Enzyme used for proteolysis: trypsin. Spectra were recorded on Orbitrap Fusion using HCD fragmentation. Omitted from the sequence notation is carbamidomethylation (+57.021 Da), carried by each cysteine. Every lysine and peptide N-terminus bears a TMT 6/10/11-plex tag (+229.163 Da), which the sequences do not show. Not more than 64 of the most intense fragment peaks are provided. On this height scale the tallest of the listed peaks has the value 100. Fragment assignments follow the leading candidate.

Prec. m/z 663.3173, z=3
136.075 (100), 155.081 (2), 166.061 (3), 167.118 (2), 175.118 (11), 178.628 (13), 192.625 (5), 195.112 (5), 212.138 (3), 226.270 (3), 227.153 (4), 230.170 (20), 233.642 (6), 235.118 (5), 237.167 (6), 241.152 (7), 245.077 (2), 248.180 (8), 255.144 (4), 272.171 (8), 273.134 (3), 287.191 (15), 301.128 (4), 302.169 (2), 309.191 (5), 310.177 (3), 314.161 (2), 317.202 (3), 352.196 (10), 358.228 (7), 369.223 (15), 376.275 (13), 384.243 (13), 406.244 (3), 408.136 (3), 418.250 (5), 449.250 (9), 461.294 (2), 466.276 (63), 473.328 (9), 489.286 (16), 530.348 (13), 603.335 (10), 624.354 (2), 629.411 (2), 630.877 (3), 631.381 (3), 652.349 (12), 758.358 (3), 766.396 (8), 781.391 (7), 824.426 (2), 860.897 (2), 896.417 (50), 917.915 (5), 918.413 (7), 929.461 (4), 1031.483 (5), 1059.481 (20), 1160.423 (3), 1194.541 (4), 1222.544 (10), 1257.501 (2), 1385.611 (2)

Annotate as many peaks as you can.
m/z 136.075: immonium Y
m/z 167.118: int PP-CO
m/z 175.118: y1
m/z 195.112: int PP
m/z 230.170: whole tag
m/z 233.642: y4²⁺
m/z 235.118: int HP
m/z 245.077: int ED
m/z 255.144: y2-NH3
m/z 272.171: y2
m/z 273.134: int YH-CO
m/z 301.128: int YH
m/z 302.169: y5²⁺
m/z 317.202: b1
m/z 352.196: y3-NH3
m/z 369.223: y3
m/z 408.136: int YED
m/z 418.250: b2
m/z 449.250: y4-NH3
m/z 461.294: a3
m/z 466.276: y4
m/z 489.286: b3
m/z 603.335: y5
m/z 624.354: a4
m/z 652.349: b4
m/z 766.396: y6
m/z 781.391: b5
m/z 896.417: b6
m/z 929.461: y7
m/z 1031.483: a7
m/z 1059.481: b7
m/z 1194.541: a8
m/z 1222.544: b8
m/z 1385.611: b9

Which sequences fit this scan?
STAYEDYYYHPPPR - 99%

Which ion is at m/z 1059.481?
m/z 1059.481 represents b7, namely the first 7 residues (STAYEDY), charge 1+.

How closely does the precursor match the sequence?
Using the theoretical m/z of 663.3178, one obtains an error of -0.7 ppm.

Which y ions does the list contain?
y1, y2, y3, y4, y5, y6 and y7.